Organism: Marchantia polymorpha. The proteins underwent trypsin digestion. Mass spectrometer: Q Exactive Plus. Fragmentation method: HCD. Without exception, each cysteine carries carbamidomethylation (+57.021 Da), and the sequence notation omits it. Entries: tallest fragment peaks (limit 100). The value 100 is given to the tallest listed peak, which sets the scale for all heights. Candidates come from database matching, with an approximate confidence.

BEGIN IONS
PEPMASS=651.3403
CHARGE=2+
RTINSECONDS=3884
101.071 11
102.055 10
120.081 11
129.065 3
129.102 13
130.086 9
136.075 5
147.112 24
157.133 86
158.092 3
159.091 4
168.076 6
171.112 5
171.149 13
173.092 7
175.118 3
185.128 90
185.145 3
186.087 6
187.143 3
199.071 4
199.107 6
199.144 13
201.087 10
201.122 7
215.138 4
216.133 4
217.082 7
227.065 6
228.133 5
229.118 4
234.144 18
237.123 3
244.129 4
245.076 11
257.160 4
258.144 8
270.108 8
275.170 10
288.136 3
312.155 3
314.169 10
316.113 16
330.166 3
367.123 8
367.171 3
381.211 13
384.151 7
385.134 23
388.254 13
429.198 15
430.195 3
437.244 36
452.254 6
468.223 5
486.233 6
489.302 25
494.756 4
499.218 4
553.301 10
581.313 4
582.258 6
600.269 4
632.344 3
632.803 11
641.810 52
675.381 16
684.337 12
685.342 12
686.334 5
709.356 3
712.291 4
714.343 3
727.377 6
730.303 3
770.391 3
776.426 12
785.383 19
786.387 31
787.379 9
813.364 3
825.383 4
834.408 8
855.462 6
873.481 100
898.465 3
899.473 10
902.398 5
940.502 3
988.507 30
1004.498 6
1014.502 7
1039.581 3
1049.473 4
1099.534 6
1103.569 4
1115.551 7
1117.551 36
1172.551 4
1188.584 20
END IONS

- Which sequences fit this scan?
  LAEDPTWTLQK
Est. probability: 99%

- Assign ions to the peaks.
    873.481 y7
  185.128 b2
  157.133 a2
  437.244 y7²⁺
  1117.551 y9
  988.507 y8
  489.302 y4
  147.112 y1
  1188.584 y10
  316.113 int. AED
  675.381 y5
  429.198 b4
  129.102 y1-H2O
  388.254 y3
  776.426 y6
  101.071 Imm-Q
  245.076 int. ED
  314.169 b3
  201.087 int. AE
  102.055 Imm-E
  275.170 y2
  130.086 y1-NH3
  258.144 y2-NH3
  173.092 int. AE-CO
  217.082 int. ED-CO
  855.462 y7-H2O
  199.107 int. PT
  486.233 int. PTWT
  227.065 int. ED-H2O
  727.377 int. PTWTLQ
  1099.534 y9-H2O
  171.112 int. PT-CO
  215.138 int. TL
  257.160 y2-H2O
  159.091 Imm-W
  494.756 y8²⁺
  187.143 int. TL-CO
  288.136 int. TW
Another precursor seems to contribute: QGTDLTMTAFSK (2+), giving b2 186.087, y2 234.144, y3 381.211, y6 684.337, y7 785.383, y8 898.465